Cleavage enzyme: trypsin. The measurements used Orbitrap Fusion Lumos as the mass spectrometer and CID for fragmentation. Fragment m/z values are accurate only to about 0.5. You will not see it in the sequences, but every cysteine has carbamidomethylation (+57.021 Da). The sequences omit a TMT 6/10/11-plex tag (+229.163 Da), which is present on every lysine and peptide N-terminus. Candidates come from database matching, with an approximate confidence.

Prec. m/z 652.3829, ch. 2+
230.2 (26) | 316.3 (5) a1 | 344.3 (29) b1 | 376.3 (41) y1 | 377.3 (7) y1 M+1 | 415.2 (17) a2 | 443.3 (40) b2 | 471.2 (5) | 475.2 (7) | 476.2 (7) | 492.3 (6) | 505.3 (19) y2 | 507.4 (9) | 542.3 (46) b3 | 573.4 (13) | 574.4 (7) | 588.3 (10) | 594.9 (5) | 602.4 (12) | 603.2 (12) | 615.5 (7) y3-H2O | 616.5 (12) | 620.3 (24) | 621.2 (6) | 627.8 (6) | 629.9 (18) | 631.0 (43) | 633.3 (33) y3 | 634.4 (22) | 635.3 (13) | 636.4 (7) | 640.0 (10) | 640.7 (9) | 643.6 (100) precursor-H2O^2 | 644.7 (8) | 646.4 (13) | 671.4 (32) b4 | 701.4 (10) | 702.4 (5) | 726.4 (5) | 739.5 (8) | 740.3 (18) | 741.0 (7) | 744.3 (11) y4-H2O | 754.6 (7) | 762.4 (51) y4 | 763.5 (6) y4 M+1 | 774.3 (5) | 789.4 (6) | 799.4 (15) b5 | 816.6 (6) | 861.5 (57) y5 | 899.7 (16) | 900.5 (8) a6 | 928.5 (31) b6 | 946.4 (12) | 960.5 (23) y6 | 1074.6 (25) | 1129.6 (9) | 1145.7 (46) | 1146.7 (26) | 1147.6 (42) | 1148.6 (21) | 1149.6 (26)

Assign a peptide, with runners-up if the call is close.
NVVEQEK
Confidence in the match: 99%

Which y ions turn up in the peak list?
y1, y2, y3, y4, y5 and y6.